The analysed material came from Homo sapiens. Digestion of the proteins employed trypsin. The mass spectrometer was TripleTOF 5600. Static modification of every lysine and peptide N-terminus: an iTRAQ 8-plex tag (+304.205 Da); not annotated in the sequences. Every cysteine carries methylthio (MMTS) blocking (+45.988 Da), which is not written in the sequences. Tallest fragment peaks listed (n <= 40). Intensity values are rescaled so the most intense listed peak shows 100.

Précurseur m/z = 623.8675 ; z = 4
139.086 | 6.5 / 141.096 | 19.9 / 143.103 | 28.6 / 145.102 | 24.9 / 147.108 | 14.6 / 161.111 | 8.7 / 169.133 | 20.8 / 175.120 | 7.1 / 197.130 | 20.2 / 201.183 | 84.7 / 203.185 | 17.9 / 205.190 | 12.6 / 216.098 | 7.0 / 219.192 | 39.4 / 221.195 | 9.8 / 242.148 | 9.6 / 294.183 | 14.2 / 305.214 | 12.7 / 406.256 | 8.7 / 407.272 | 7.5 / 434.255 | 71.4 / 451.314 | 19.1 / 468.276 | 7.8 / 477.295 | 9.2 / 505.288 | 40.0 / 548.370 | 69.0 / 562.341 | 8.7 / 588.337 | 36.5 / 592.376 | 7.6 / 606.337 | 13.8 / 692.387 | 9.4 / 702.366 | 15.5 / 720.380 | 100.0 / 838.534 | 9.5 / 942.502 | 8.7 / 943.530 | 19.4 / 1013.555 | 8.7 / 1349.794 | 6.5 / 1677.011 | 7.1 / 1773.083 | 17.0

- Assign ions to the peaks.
  451.31 = y1; 548.37 = y2; 1773.08 = y10; 434.26 = b1; 505.29 = b2; 606.34 = b3; 720.38 = b4; 1013.56 = b7; 1349.79 = y6-17; 702.37 = b4-18; 406.26 = a1; 477.30 = a2; 692.39 = a4; 169.13 = int. PV-28; 197.13 = int. PV; 216.10 = int. TN; 242.15 = int. IQ; 294.18 = int. PPV; 305.21 = intact tag

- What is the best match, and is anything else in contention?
  - EATNPPVIQEEKPK (prob. 0.99)

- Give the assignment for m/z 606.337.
  m/z 606.337 is b3: the first 3 residues (EAT), charge 1+.

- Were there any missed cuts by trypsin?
  No.